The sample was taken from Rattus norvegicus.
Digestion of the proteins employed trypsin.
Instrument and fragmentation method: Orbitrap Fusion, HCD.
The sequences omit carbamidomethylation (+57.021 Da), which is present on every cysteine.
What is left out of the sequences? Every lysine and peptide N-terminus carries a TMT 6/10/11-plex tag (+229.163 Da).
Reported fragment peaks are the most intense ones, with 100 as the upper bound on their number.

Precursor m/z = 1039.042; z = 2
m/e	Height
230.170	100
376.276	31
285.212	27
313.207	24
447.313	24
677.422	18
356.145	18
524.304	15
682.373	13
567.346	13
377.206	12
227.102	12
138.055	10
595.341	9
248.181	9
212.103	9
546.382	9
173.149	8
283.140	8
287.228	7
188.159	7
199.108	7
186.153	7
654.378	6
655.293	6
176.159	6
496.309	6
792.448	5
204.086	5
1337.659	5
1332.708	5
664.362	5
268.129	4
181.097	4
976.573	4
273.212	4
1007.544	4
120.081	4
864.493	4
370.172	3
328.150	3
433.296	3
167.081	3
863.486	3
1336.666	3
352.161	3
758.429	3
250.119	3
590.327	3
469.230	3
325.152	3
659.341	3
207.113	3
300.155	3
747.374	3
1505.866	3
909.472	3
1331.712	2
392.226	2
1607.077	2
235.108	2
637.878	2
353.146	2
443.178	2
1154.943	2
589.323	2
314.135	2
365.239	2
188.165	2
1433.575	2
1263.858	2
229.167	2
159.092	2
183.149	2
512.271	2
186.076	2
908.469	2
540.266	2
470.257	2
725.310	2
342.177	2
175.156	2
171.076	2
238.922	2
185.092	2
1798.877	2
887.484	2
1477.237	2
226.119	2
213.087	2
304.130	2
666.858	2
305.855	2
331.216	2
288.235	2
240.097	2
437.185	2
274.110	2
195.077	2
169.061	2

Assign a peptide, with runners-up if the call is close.
M[+15.9949]PNASPEELADMVAK (prob. 99%)

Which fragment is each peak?
mz,ion
230.170,tag ion
376.276,y1
377.206,b1
447.313,y2
524.304,b3-CH4SO
546.382,y3
595.341,b4-CH4SO
659.341,b4
677.422,y4
682.373,b5-CH4SO
792.448,y5
863.486,y6
864.493,y6 isotope
908.469,b7-CH4SO
976.573,y7
1331.712,y10
1336.666,b11-CH4SO
1337.659,b11-CH4SO isotope

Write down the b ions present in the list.
b1 and b4.

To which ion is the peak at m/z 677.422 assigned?
Assignment for m/z 677.422: y4, i.e. the last 4 residues (MVAK), charge 1+.

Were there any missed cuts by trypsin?
It has none.

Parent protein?
Vitamin D-binding protein (Gc, P04276), residues 430 to 444.